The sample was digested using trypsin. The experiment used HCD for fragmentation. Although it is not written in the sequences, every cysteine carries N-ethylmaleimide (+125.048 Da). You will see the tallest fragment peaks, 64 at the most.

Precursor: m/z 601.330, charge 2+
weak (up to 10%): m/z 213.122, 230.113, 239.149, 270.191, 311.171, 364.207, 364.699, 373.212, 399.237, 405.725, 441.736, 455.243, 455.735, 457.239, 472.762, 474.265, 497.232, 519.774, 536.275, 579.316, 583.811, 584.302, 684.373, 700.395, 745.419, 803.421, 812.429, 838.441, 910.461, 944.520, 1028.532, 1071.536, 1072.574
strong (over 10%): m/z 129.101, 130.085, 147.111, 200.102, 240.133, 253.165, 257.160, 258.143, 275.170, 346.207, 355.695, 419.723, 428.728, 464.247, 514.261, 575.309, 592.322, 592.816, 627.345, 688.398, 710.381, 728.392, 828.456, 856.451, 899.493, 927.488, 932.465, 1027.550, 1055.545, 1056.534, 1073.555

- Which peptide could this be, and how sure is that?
  LREDLTQAQK
Confidence in the match: confident

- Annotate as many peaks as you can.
  927.488 b8; 1055.545 b9; 592.816 prec-17^2; 856.451 b7; 147.111 y1; 899.493 a8; 514.261 b4; 129.101 y1-18; 258.143 y2-17; 728.392 b6; 346.207 y3; 627.345 b5; 419.723 b7-18^2; 1027.550 a9; 130.085 y1-17; 275.170 y2; 257.160 y2-18; 464.247 b8^2; 592.322 prec-18^2; 710.381 b6-18; 688.398 y6; 428.728 b7^2; 932.465 y8; 828.456 a7; 253.165 b2-17; 575.309 y5; 355.695 b6-18^2; 200.102 internal QA; 270.191 b2; 455.243 b8-18^2; 838.441 b7-18; 364.699 b6^2; 803.421 y7; 536.275 y9-17^2; 474.265 y4; 457.239 y4-17; 910.461 b8-17; 700.395 a6; 230.113 internal TQ; 455.735 b8-17^2; 399.237 b3; 1071.536 y9-17; 497.232 b4-17

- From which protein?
  BY PROTMAP: gi|472585579|gb|EMS23130.1| nucleoprotein TPR [Rhodosporidium toruloides NP11] gi|647400737|emb|CDR46462.1| RHTO0S12e04720g1_1 [Rhodosporidium toruloides] (FGENESH: predicted gene_14.70, A0A0K3CLX6, Rhodotorula toruloides), residues 663 to 672 (shared; other genes: 2).

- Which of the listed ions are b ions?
  b2, b3, b4, b5, b6, b7, b8 and b9.

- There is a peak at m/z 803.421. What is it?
  m/z: 803.421 | Ion: y7 | Description: the last 7 residues (DLTQAQK), charge 1+

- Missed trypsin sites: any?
  Cleavage was missed after R2, for a total of 1.